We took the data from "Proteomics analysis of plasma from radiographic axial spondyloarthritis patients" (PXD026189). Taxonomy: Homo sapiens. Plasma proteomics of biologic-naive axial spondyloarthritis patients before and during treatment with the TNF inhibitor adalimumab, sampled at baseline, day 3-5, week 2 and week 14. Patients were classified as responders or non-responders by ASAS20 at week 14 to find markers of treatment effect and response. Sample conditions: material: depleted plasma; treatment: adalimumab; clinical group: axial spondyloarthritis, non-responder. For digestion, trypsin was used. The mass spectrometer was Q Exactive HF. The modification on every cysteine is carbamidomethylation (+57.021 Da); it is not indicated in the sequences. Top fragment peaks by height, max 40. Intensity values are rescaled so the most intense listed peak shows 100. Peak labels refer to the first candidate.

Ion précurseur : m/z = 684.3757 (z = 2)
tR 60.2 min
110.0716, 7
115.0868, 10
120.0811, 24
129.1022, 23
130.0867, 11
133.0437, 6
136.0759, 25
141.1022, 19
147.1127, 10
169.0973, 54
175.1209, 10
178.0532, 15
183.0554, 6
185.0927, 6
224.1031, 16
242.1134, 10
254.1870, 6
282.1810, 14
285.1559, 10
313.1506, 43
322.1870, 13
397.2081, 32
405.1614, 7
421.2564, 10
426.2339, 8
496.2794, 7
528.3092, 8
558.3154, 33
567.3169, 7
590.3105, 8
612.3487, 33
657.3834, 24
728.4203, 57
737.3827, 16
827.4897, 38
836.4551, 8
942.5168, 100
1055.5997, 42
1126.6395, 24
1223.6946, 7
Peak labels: 110.0716 is imm(H); 120.0811 is imm(F); 141.1022 is int. PA-CO; 169.0973 is int. PA; 175.1209 is y1; 185.0927 is int. SP; 224.1031 is b3-H2O; 242.1134 is b3; 282.1810 is int. PAI; 285.1559 is a4; 313.1506 is b4; 322.1870 is y2; 397.2081 is int. PAIN(+0.98); 421.2564 is y3; 426.2339 is b5; 496.2794 is int. PAIN(+0.98)V; 528.3092 is y9++; 558.3154 is y4; 567.3169 is int. PAIN(+0.98)VA; 612.3487 is y11++; 657.3834 is y5; 728.4203 is y6; 827.4897 is y7; 942.5168 is y8; 1055.5997 is y9; 1126.6395 is y10; 1223.6946 is y11
Candidates, best first:
1. GSPAIN(+0.98)VAVHVFR (99%)
Modifications: deamidation on N6
Elemental formula: C62H98N18O17
Matched intensity: 81%
Cleavages seen: 11 of 12
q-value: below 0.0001
From protein: Transthyretin (TTR, P02766)
Taxon: Homo sapiens
Measured neutral mass: 1366.737 Da